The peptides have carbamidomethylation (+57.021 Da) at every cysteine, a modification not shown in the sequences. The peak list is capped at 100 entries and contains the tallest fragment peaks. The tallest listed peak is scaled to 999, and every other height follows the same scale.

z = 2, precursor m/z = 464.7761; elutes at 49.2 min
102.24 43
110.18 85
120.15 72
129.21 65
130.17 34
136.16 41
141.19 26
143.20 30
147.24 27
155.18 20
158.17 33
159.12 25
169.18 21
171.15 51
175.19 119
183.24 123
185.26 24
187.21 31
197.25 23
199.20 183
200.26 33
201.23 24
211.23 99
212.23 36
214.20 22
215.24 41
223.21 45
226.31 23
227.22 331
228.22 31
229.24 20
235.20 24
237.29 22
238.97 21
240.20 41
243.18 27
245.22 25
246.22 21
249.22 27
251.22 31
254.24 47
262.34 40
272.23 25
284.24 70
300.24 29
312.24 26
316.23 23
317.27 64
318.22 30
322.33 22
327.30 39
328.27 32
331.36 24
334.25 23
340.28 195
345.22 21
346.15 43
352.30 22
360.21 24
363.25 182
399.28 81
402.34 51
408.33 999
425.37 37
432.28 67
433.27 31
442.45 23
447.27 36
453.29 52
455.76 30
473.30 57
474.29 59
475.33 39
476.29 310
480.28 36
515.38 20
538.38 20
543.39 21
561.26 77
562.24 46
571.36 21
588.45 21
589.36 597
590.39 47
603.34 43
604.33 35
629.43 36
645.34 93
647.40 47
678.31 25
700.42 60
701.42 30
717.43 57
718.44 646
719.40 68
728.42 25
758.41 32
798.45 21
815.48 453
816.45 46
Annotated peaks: 175.19 = y1, 363.25 = y3, 476.29 = y4, 589.36 = y5, 718.44 = y6, 815.48 = y7, 408.33 = y7(2+), 211.23 = b2, 340.28 = b3, 453.29 = b4, 158.17 = y1-17, 345.22 = y3-18, 571.36 = y5-18, 700.42 = y6-18, 798.45 = y7-17, 399.28 = y7-18(2+), 183.24 = a2, 312.24 = a3, 590.39 = y5 isotope, 719.40 = y6 isotope, 816.45 = y7 isotope
Hits: {"LPELITSR": "possible, 50%", "LPELLTSR": "possible, 50%"}
The sequence fits with Ile and with Leu.
Precursor neutral mass: 927.538 Da

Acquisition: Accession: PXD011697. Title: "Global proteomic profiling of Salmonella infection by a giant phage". Recorded for this sample: organism: Salmonella enterica serovar Typhimurium; material: cells; medium: M9CA medium with glucose. The protease used was trypsin. For these measurements the instrument was Orbitrap Fusion Lumos. The fragment scans are low resolution (about ±0.5 m/z).